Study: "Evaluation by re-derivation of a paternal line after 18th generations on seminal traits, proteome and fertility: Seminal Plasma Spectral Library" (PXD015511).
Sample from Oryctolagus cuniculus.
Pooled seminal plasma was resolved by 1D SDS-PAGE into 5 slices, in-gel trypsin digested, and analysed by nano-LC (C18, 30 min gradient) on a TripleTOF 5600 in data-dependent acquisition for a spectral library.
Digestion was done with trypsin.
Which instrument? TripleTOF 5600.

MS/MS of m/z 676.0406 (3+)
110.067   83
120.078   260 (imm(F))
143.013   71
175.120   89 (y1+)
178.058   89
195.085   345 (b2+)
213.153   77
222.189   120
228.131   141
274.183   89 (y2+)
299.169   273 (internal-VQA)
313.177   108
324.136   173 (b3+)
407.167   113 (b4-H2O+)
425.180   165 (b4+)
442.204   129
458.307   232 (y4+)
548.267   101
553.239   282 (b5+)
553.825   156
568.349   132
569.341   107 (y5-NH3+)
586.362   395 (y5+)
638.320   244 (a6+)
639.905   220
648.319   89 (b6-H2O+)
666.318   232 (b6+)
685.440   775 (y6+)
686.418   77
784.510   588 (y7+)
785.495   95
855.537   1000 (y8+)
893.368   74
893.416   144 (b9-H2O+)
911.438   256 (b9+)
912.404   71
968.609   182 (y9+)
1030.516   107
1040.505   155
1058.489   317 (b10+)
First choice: GHETQITSGFIAVVQAIVR
Certainty: 99%
PTMs: none; Precursor error: -0.4 ppm; Intensity explained: 76%; Source protein: Gamma-glutamyltranspeptidase 1 (G1TLQ2); Position in protein: 479-497; Protein's organism: Oryctolagus cuniculus; Measured neutral mass: 2025.100 Da